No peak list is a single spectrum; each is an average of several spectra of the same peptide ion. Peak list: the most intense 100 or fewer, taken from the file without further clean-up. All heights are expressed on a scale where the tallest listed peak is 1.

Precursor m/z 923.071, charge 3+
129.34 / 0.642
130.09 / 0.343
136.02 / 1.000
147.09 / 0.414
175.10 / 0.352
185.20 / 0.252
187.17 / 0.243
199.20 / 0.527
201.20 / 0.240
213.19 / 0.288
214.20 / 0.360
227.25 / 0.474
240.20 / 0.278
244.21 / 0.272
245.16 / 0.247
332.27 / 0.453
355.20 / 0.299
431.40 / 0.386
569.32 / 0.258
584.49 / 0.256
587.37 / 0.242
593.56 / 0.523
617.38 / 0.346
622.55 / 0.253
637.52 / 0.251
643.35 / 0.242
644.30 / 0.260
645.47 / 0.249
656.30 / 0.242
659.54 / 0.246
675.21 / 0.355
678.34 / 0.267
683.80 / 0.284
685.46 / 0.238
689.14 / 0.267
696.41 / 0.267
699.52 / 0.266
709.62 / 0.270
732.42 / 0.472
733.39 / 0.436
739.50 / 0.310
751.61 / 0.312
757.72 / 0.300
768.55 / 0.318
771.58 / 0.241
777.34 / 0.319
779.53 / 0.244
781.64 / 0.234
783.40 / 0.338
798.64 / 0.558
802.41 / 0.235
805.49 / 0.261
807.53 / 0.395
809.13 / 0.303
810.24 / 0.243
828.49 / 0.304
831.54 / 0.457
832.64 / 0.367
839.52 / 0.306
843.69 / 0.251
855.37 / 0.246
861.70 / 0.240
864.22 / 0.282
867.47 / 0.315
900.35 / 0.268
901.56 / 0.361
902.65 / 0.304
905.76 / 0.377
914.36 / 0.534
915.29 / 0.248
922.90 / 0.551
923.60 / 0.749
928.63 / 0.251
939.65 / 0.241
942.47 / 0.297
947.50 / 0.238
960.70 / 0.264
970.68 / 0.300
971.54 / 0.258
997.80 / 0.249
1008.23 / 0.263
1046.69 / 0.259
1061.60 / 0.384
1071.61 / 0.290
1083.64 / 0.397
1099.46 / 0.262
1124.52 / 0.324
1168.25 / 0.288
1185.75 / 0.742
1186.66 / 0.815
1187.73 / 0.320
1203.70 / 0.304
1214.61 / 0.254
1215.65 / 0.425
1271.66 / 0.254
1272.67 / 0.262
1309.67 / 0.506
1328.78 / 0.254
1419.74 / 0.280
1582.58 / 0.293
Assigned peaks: y(1) = 147.09, y(3) = 332.27, y(4) = 431.40, y(5) = 617.38, y(6) = 732.42, y(7) = 831.54, y(10) = 1186.66, y(11)²⁺ = 675.21, y(13)²⁺ = 777.34, b(6) = 644.30, b(7) = 807.53, b(9) = 1099.46, b(10) = 1214.61, b(11) = 1271.66, y(8)-H2O or a(8) = 942.47, y(8) or b(16)-NH3²⁺ = 960.70, y(9)-H2O or a(9) = 1071.61, Y immonium = 136.02, y(10) M+1 = 1187.73
Shortlist:
- GGRPEFYYEDGM(ox)YPEQ(deam)VDWVGQK: high
Formula: C125H171N29O41S; Intensity explained: 23%; Bond coverage: 13 of 22

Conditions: The specimen is from Zea mays. Method used for fragmentation: HCD. Fragment masses are of low resolution, good to about 0.5 m/z.